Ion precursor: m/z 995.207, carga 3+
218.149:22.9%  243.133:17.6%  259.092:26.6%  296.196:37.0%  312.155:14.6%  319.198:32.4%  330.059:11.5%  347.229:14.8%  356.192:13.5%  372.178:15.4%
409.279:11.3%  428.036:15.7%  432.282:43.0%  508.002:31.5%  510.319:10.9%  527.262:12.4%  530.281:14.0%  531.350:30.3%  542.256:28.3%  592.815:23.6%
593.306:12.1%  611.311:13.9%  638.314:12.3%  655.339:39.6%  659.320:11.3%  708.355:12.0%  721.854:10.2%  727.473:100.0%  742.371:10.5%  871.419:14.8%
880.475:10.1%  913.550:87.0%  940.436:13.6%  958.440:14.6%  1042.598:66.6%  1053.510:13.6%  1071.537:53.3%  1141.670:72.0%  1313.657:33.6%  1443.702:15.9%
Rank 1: IGGQADLSESLLEEVTSLVEWPVVLTAK
How sure: strong, 90%
Next best: -
PTMs: none
Calculated mass: 2982.5801 Da
Bond coverage: 16 of 27
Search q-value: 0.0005
Organism: Klebsiella pneumoniae
Stretches of unproven order: I1-Q4, A5-D6, L12-E13, E14-L18, P22-V23, A27-K28
Fragment annotation: 218.149 is y_2, 319.198 is y_3, 432.282 is y_4, 531.350 is y_5, 727.473 is y_7, 913.550 is y_8, 1042.598 is y_9, 1141.670 is y_10, 356.192 is b_4, 542.256 is b_6, 655.339 is b_7, 742.371 is b_8, 871.419 is b_9, 958.440 is b_10, 1071.537 is b_11, 1313.657 is b_13, 638.314 is b_7-NH3, 940.436 is b_10-H2O, 1053.510 is b_11-H2O, 243.133 is internal-LE, 259.092 is internal-EE, 296.196 is internal-PVV, 372.178 is internal-LEE, 409.279 is internal-PVVL

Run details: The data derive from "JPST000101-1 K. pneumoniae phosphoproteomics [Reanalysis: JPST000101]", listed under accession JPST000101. Derived from Klebsiella pneumoniae. Sample conditions: extract: phosphopeptide enrichment. Protease for the digest: trypsin. Note that the instrument was TripleTOF 5600.